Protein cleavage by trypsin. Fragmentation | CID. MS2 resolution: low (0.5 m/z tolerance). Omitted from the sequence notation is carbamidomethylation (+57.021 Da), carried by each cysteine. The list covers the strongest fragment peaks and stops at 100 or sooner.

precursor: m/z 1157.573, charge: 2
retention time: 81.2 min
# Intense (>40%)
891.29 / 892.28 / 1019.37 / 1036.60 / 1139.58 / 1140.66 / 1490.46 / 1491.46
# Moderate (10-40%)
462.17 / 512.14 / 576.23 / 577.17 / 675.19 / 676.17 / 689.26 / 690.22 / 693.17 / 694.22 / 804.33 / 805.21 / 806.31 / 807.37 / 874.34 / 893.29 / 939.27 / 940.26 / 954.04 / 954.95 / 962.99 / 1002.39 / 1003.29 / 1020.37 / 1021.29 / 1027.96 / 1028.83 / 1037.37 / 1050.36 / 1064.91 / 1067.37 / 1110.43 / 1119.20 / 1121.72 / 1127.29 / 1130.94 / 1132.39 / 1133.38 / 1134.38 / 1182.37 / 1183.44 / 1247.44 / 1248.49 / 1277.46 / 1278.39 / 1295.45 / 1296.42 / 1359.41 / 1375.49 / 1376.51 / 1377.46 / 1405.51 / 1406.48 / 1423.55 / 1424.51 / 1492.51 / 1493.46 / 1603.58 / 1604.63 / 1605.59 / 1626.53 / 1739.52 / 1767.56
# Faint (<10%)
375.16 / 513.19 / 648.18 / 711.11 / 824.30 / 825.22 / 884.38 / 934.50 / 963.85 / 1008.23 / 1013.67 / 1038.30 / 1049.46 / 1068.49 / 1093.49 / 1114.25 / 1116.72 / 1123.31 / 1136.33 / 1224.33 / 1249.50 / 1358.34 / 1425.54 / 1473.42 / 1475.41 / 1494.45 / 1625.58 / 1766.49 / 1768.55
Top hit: ELFGTYLDQDLQSDLNSSLR
Reliability: 90%
Formula: C100H156N26O37 | Matched intensity: 56% | Backbone bonds with an ion: 17 of 19 | Neutral mass: 2313.131 Da
Assigned peaks:
375.16,y3
462.17,y4
576.23,y5
577.17,y5 M+1
689.26,y6
690.22,y6 M+1
693.17,b6-H2O
694.22,b6-H2O M+1
711.11,b6
804.33,y7
805.21,y7 M+1
806.31,b7-H2O
807.37,b7-H2O M+1
824.30,b7
884.38,y15++
891.29,y8
892.28,y8 M+1
934.50,y16++
939.27,b8
962.99,y17++
1002.39,y9-NH3
1019.37,y9
1020.37,y9 M+1
1036.60,y18++
1050.36,b9-NH3
1067.37,b9
1068.49,b9 M+1
1093.49,y19++
1132.39,y10
1133.38,y10 M+1
1182.37,b10
1183.44,b10 M+1
1247.44,y11
1277.46,b11-H2O
1278.39,b11-H2O M+1
1295.45,b11
1296.42,b11 M+1
1375.49,y12
1376.51,y12 M+1
1405.51,b12-H2O
1406.48,b12-NH3
1423.55,b12
1424.51,b12 M+1
1490.46,y13
1603.58,y14
1625.58,b14